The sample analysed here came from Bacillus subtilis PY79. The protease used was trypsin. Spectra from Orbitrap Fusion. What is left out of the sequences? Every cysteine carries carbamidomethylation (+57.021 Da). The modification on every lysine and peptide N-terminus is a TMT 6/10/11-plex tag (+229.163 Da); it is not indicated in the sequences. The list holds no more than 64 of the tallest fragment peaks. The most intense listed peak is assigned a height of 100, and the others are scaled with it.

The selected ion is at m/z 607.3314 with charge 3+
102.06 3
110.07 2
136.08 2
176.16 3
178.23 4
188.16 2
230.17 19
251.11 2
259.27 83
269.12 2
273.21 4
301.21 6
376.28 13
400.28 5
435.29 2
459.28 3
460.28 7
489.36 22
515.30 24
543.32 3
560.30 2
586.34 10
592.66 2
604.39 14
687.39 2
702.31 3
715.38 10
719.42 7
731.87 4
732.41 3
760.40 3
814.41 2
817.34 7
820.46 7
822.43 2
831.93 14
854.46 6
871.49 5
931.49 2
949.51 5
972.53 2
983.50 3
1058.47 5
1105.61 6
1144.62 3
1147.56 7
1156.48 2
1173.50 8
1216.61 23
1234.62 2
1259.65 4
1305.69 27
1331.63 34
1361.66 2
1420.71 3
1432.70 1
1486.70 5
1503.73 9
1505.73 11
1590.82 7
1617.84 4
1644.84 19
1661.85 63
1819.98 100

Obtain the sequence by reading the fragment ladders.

With m/z 607.3314 and charge 3+, the precursor has a neutral mass of 1818.972 Da.

Series: y; read from: C-terminus; start: water plus a proton (19.018):
y1 376.28: +357.26 = K(+229.16)
y2 489.36: +113.08 = L/I
y3 604.39: +115.03 = D
y4 719.42: +115.03 = D
y5 820.46: +101.04 = T
y6 949.51: +129.05 = E
y7 1105.61: +156.10 = R
y9 1305.69: +200.08 = possibly A + E
y10 1420.71: +115.02 = D
Interval from the last y ion to the full peptide (MH+): 399.27 = possibly A + V, or G + L/I, after taking off the terminal +229.16

The b series is read from the N-terminus and starts from a proton (1.007):
b1 301.21: +300.20 = A with the terminal +229.16
b2 400.28: +99.07 = V
b3 515.30: +115.02 = D
b4 586.34: +71.04 = A
b5 715.38: +129.04 = E
b6 871.49: +156.11 = R
b(n) 1216.61: +345.12 = residues not identified by this step
b(n) 1331.63: +115.02 = D
End of the b ladder to MH+ - H2O: 470.34 = possibly K(+229.16) + L/I

The matching peptide is AVDAERETDDLK; 1818.973 Da is its calculated mass. Telling L from I takes more than these masses.

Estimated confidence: very strong
Assignments:
1819.98  precursor
1331.63  b10
1305.69  y9
515.30  b3
1216.61  b9
489.36  y2
230.17  intact tag
604.39  y3
376.28  y1
586.34  b4
715.38  b5
719.42  y4
820.46  y5
1105.61  y7
854.46  b6-NH3
301.21  b1
949.51  y6
871.49  b6
400.28  b2
273.21  a1
983.50  b7-NH3
1420.71  y10
102.06  E immonium
760.40  y11^2
687.39  a5
931.49  y6-H2O